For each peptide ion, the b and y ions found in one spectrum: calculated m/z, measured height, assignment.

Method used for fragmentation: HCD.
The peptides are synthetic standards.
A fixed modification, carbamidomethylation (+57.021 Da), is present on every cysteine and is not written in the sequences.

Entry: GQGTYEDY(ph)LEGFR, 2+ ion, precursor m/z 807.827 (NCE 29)
{175.119, 41}[y1] {186.087, 63}[b2] {243.109, 22}[b3] {322.187, 6}[y2] {344.156, 16}[b4] {379.209, 76}[y3]
{508.251, 30}[y4] {621.336, 34}[y5] {636.262, 29}[b6] {864.365, 41}[y6] {979.392, 100}[y7] {1108.435, 66}[y8]
{1271.498, 100}[y9] {1372.546, 28}[y10] {1429.567, 62}[y11]

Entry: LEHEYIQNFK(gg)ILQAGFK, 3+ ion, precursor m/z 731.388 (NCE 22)
{147.113, 10}[y1] {243.134, 9}[b2] {294.181, 5}[y2] {351.203, 12}[y3] {380.193, 14}[b3] {422.240, 20}[y4]
{457.224, 6}[b7++] {509.235, 16}[b4] {509.806, 22}[y8++] {514.246, 17}[b8++] {550.298, 25}[y5] {583.340, 40}[y9++]
{587.780, 15}[b9++] {640.362, 30}[y10++] {663.382, 73}[y6] {672.299, 21}[b5] {704.391, 11}[y11++] {708.849, 58}[b10++]
{760.933, 6}[y12++] {765.391, 31}[b11++] {776.466, 100}[y7] {785.383, 38}[b6] {821.933, 22}[b12++] {842.464, 22}[y13++]
{885.962, 11}[b13++] {906.986, 17}[y14++] {913.441, 31}[b7] {921.481, 12}[b14++] {949.992, 6}[b15++] {975.515, 46}[y15++]
{1018.604, 49}[y8] {1023.526, 11}[b16++] {1027.484, 27}[b8] {1040.036, 5}[y16++] {1165.673, 9}[y9] {1174.553, 22}[b9]
{1279.716, 10}[y10]

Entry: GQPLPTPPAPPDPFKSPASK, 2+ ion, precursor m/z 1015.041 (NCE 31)
{147.113, 7}[y1] {186.087, 42}[b2] {234.145, 4}[y2] {283.140, 33}[b3] {396.224, 16}[b4] {402.235, 21}[y4]
{489.267, 13}[y5] {493.277, 3}[b5] {585.811, 9}[y11++] {594.325, 6}[b6] {617.362, 4}[y6] {621.330, 2}[y12++]
{669.856, 4}[y13++] {718.383, 100}[y14++] {768.906, 3}[y15++] {817.433, 16}[y16++] {859.467, 5}[b9] {861.483, 52}[y8]
{873.975, 2}[y17++] {922.501, 12}[y18++] {1073.563, 4}[y10] {1168.600, 2}[b12] {1170.615, 35}[y11] {1241.652, 5}[y12]
{1338.705, 11}[y13] {1435.758, 41}[y14] {1536.806, 3}[y15] {1633.858, 23}[y16]

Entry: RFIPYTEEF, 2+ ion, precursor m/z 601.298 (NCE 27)
{166.086, 70}[y1] {257.660, 5}[b4++] {295.129, 13}[y2] {304.177, 4}[b2] {389.716, 5}[b6++] {417.261, 100}[b3]
{424.171, 3}[y3] {454.237, 2}[b7++] {514.314, 3}[b4] {518.759, 2}[b8++] {525.219, 4}[y4] {677.377, 44}[b5]
{688.282, 1}[y5] {778.425, 37}[b6] {785.335, 28}[y6] {907.467, 91}[b7] {1036.510, 62}[b8]

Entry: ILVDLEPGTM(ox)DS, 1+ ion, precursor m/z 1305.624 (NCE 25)
{441.271, 1}[b4] {623.234, 100}[y6] {683.397, 4}[b6] {752.277, 5}[y7] {938.519, 2}[b9] {1085.555, 2}[b10]

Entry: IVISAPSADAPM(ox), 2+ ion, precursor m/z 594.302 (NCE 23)
{166.053, 13}[y1] {213.160, 21}[b2] {263.106, 100}[y2] {326.244, 7}[b3] {334.143, 9}[y3] {413.276, 5}[b4]
{449.170, 2}[y4] {484.313, 12}[b5] {607.239, 2}[y6] {704.292, 58}[y7] {775.329, 6}[y8] {854.462, 6}[b9]
{862.361, 13}[y9] {925.499, 21}[b10] {975.445, 12}[y10]

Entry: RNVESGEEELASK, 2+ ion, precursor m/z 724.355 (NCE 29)
{147.113, 35}[y1] {234.145, 100}[y2] {305.182, 59}[y3] {370.220, 3}[b3] {386.683, 2}[b7++] {418.266, 31}[y4]
{451.204, 14}[b8++] {499.262, 24}[b4] {515.725, 26}[b9++] {547.309, 11}[y5] {572.267, 14}[b10++] {586.294, 12}[b5]
{607.786, 3}[b11++] {651.302, 3}[b12++] {676.351, 4}[y6] {772.358, 32}[b7] {901.401, 39}[b8] {949.447, 8}[y9]
{1030.444, 97}[b9] {1143.528, 47}[b10] {1214.565, 50}[b11] {1301.597, 21}[b12]

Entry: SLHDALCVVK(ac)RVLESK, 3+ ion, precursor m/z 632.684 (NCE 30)
{147.113, 9}[y1] {201.123, 6}[b2] {234.145, 46}[y2] {338.182, 26}[b3] {363.187, 6}[y3] {453.209, 9}[b4]
{476.271, 3}[y4] {524.246, 9}[b5] {630.361, 14}[y10++] {637.330, 6}[b6] {661.356, 11}[b11++] {686.903, 11}[y11++]
{710.890, 20}[b12++] {722.421, 29}[y12++] {731.441, 3}[y6] {767.432, 11}[b13++] {779.935, 100}[y13++] {797.361, 3}[b7]
{831.953, 31}[b14++] {848.464, 69}[y14++] {875.469, 3}[b15++] {896.429, 3}[b8] {901.547, 6}[y7] {1000.615, 6}[y8]